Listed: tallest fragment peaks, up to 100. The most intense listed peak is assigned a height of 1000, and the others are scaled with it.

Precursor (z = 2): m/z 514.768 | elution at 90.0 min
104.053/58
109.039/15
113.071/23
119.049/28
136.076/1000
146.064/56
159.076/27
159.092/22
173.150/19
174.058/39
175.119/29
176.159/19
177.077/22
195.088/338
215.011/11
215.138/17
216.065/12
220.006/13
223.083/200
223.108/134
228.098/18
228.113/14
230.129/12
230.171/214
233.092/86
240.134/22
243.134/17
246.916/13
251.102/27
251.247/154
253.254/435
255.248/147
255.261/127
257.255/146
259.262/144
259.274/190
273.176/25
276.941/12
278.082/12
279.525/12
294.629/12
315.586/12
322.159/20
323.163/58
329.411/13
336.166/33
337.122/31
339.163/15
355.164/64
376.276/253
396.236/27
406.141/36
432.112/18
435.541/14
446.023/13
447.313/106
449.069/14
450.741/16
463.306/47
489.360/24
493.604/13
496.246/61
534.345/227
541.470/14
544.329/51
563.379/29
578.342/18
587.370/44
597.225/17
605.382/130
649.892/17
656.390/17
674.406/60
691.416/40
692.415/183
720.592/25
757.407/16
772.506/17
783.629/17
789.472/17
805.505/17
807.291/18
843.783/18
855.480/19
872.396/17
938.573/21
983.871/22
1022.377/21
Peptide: [Acetyl]-MYSASAK[TMT6plex]
Confidence: near certain, 99%
Close rivals: none in contention
Chemical formula: C42[13C]4H74N9[15N]O14S | Monoisotopic mass: 1027.5211 Da | Backbone bonds with an ion: 6 of 6 | From protein: 40S ribosomal protein S7 (MGAL_10B002301, A0A8B6BRR2) | Residues: 1-7 | Species: Mytilus galloprovincialis | Observed mass: 1027.521 Da
Peak labels:
imm(M)	104.05
imm(Y)	136.08
a1	146.06
b1	174.06
intact tag	230.17
b2	337.12
y1	376.28
b3-H2O	406.14
y2	447.31
y3	534.35
y4-H2O	587.37
y4	605.38
y5-H2O	674.41
y5	692.42
y6	855.48

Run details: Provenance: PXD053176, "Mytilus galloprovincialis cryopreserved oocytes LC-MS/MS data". Species: Mytilus galloprovincialis. Recorded for this sample: material: oocytes; multiplexed conditions: seawater control, DMSO 1.5 M, ethylene glycol 1.5 M, each cryoprotectant with flash freezing or monitored slow freezing; fraction: 2. Protein cleavage by trypsin. The spectra were recorded on LTQ Orbitrap Elite.